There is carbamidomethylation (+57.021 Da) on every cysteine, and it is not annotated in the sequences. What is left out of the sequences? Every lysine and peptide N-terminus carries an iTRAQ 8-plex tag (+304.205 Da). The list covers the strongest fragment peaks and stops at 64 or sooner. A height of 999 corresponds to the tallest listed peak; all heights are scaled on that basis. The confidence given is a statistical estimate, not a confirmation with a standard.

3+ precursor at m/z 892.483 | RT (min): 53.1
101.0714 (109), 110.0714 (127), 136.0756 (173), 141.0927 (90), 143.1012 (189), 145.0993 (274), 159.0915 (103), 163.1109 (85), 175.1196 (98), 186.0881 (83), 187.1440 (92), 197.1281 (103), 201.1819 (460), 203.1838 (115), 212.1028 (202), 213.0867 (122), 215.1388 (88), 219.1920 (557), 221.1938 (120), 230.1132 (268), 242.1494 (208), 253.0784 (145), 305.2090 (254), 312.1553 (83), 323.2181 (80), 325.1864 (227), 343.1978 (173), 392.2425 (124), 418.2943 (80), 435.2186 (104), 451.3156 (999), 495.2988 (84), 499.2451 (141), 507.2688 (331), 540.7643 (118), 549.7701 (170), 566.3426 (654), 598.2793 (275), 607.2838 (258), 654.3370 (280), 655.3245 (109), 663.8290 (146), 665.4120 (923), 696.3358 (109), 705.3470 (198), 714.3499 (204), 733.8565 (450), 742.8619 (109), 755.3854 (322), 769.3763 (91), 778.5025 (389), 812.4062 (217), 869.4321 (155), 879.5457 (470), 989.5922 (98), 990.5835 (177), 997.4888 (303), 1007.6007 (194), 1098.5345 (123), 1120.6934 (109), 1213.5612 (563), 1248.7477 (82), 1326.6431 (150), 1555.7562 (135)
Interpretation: SDFTGGQTDLTGALQTIVDK
Confidence in the match: high
Other possibilities: none
Intensity explained: 60%
Cleavages seen: 18 of 19
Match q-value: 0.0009
Taxon: Penaeus vannamei
Measured neutral mass: 2674.427 Da
Ion assignments: 101.0714: immonium Q, 186.0881: GQ internal, 187.1440: LT-CO internal, 197.1281: LT-H2O internal, 212.1028: QT-H2O internal, 215.1388: LT internal, 230.1132: QT internal, 242.1494: LQ internal, 325.1864: LQT-H2O internal, 343.1978: LQT internal, 392.2425: b1, 451.3156: y1, 495.2988: y6-H2O++, 507.2688: b2, 566.3426: y2, 654.3370: b3, 665.4120: y3, 755.3854: b4, 778.5025: y4, 812.4062: b5, 869.4321: b6, 879.5457: y5, 989.5922: y6-H2O, 990.5835: y6-NH3, 997.4888: b7, 1007.6007: y6, 1098.5345: b8, 1120.6934: y7, 1213.5612: b9, 1248.7477: y9, 1326.6431: b10, 1555.7562: b13

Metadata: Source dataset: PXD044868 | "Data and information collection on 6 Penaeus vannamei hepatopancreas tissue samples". Species of origin: Penaeus vannamei. Experimental condition: material: hepatopancreas; treatment: white spot syndrome virus infection; time: 12 h post infection. Proteolysis was carried out with trypsin. Tandem mass spectra were obtained on Q Exactive HF.